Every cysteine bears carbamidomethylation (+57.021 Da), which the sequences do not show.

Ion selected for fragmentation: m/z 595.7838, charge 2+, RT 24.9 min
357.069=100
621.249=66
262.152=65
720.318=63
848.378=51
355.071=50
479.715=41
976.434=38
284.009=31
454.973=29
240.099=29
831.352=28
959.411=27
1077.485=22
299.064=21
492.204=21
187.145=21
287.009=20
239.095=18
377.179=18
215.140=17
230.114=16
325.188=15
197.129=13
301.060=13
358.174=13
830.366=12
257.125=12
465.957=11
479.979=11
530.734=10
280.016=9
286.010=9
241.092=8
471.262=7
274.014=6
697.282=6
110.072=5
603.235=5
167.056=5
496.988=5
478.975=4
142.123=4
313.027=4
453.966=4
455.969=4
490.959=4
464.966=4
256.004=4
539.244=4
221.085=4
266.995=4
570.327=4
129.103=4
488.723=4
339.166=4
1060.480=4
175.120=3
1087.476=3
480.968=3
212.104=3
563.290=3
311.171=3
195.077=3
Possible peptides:
#1 ITQQVEDDSR [high, 99%]
PTMs: none
Elemental formula: C47H79N15O21
Monoisotopic mass: 1189.5575 Da
Intensity explained: 57%
Organism: Homo sapiens
Residues the ladder does not order: none
Fragment ions: 175.120 is y1; 187.145 is a2; 197.129 is b2-H2O; 212.104 is int. TQ-H2O; 215.140 is b2; 230.114 is int. TQ; 257.125 is int. QQ; 262.152 is y2; 325.188 is b3-H2O; 358.174 is int. TQQ; 377.179 is y3; 471.262 is b4; 479.715 is y8-H2O++; 488.723 is y8++; 492.204 is y4; 530.734 is y9-NH3++; 539.244 is y9++; 570.327 is b5; 603.235 is y5-H2O; 621.249 is y5; 720.318 is y6; 830.366 is y7-H2O; 831.352 is y7-NH3; 848.378 is y7; 959.411 is y8-NH3; 976.434 is y8; 1077.485 is y9

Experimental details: The sample under study is from Homo sapiens. The experiment used HCD for fragmentation.